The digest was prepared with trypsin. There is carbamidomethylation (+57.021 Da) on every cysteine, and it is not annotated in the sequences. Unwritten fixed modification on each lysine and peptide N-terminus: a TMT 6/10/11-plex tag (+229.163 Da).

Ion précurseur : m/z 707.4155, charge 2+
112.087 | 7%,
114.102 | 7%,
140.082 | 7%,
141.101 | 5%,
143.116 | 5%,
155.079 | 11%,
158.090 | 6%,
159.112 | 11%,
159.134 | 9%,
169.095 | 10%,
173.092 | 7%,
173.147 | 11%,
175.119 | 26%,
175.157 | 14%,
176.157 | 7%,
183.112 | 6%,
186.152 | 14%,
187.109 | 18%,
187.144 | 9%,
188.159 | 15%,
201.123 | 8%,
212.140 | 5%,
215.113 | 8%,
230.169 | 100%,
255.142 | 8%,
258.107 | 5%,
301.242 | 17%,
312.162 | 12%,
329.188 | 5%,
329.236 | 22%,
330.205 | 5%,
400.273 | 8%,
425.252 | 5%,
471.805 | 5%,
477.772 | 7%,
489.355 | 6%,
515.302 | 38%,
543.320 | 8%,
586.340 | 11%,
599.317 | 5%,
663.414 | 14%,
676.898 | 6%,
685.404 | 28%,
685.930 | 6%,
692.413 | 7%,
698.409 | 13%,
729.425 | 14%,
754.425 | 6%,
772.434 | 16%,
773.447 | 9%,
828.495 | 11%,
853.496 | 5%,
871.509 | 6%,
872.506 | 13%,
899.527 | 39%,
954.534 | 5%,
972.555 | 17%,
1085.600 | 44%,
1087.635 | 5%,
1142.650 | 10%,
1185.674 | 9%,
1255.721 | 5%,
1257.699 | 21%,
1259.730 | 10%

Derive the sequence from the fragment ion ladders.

The neutral mass calculated from the precursor m/z 707.4155 and charge 2+ is 1412.816 Da.

y-ion series, C-terminus onward, starting at 19.018 (water plus a proton):
y1 175.119: +156.101 = R
y3 329.188: +154.069 = possibly G + P (order not shown)
y5 543.320: +214.132 = possibly L/I + T (order not shown)
y7 729.425: +186.105 = possibly S + V (order not shown)
y8 828.495: +99.070 = V
y9 899.527: +71.032 = A
y ion 1085.600: +186.073 = possibly W, or A + D, or E + G (order not shown)
Between the last y ion and the whole peptide (MH+): 328.22 = V with the terminal +229.16

b ladder from the N-terminus, baseline proton = 1.007:
b1 329.236: +328.229 = V with the terminal +229.16
b2 400.273: +71.037 = A
b3 515.302: +115.029 = D
b4 586.340: +71.038 = A
b5 685.404: +99.064 = V
b6 772.434: +87.030 = S
b7 871.509: +99.075 = V
b8 972.555: +101.046 = T
b10 1142.650: +170.095 = possibly A + V, or G + L/I (order not shown)
From the last b ion to the whole peptide (MH+, less water): 253.16 = possibly P + R (order not shown)

b 972.555 plus y 329.188 differs from the neutral mass plus two protons by 113.09 = L/I
b 1142.650 plus y 329.188 differs from the neutral mass plus two protons by 57.01 = G
b 1142.650 plus y 175.119 differs from the neutral mass plus two protons by 97.06 = P

Match: VADAVSVTLGPR, calculated mass 1412.819 Da. The ladders do not distinguish L from I.

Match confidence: confident
Fragment ions:
mz,ion
112.087,immonium R-NH3
155.079,internal GP
158.090,y1-NH3
159.112,internal VS-CO
169.095,internal VS-H2O
175.119,y1
183.112,internal VT-H2O
187.109,internal VS
201.123,internal VT
230.169,whole tag
255.142,y2-NH3
258.107,internal ADA
301.242,a1
312.162,y3-NH3
329.188,y3
329.236,b1
400.273,b2
425.252,y4-NH3
515.302,b3
543.320,y5
586.340,b4
685.404,b5
698.409,parent-H2O²⁺
729.425,y7
754.425,b6-H2O
772.434,b6
828.495,y8
853.496,b7-H2O
871.509,b7
899.527,y9
954.534,b8-H2O
972.555,b8
1085.600,y11
1142.650,b10